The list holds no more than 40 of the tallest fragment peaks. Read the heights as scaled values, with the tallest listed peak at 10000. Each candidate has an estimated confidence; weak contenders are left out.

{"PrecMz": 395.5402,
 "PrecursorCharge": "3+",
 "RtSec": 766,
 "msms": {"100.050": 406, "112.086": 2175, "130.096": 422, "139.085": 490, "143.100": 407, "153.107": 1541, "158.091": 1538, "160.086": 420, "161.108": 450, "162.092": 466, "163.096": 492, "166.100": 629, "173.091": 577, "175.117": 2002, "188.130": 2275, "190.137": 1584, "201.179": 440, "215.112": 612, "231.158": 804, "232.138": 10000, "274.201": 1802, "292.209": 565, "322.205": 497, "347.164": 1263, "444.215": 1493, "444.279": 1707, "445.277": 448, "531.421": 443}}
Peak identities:
- 112.086: R-17 immonium
- 158.091: y1-17
- 175.117: y1
- 215.112: y2-17
- 231.158: b1^2+
- 232.138: y2
- 347.164: y3
- 444.215: y4
Candidate: (itraq8)-RLS(ph)PDGR
Chance of being right: 0.99
Modified residues: an iTRAQ 8-plex tag on the N-terminus and phosphorylation on S3; Formula: C39[13C]7H82N16[15N]O17P; Share of listed intensity explained: 55%; Protein match: RING-type E3 ubiquitin transferase (BG:DS01068.11, Q9VJT3); Observed mass: 1183.599 Da

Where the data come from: The sample was prepared from Drosophila melanogaster. Sample details: material: male reproductive system (testis, accessory gland, ejaculatory duct, ejaculatory bulb); extract: TiO2 phosphopeptide enrichment; mixed conditions: Wolbachia wMel-infected and uninfected males, 3 replicates each. Peptides were produced with trypsin as the protease. Fragmentation by HCD; spectra measured on Q Exactive HF.